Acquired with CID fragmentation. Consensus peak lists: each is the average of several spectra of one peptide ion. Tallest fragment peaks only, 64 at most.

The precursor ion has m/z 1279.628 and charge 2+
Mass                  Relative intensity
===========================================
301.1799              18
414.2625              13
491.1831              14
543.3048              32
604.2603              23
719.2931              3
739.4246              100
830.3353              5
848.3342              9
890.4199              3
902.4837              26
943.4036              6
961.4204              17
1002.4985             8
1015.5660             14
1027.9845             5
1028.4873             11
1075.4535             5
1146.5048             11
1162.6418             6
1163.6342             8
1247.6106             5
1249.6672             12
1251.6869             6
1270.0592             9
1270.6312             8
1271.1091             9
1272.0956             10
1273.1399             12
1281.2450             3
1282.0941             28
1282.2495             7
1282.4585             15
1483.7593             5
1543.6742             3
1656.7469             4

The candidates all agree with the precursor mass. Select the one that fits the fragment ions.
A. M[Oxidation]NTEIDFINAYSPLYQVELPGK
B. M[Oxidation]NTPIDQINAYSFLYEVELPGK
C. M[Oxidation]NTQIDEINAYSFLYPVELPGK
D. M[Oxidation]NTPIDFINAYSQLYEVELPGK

M[Oxidation]NTQIDEINAYSFLYPVELPGK, labeled C. Series b and y, matched ions: 3 for A, 3 for B, 18 for C and 3 for D.

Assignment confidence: very high, 99%
Ions assigned: 739.4246: y7 | 543.3048: y5 | 902.4837: y8 | 604.2603: b5 | 301.1799: y3 | 961.4204: b8 | 1015.5660: y9 | 491.1831: b4 | 414.2625: y4 | 1249.6672: y11 | 1146.5048: b10 | 848.3342: b7 | 1271.1091: parent-NH3 2+ | 1163.6342: y10 iso1 | 1162.6418: y10 | 943.4036: b8-H2O | 830.3353: b7-H2O | 1247.6106: parent-CH4SO 2+ | 1483.7593: y13 | 1075.4535: b9 | 1656.7469: b14 | 719.2931: b6 | 1543.6742: b13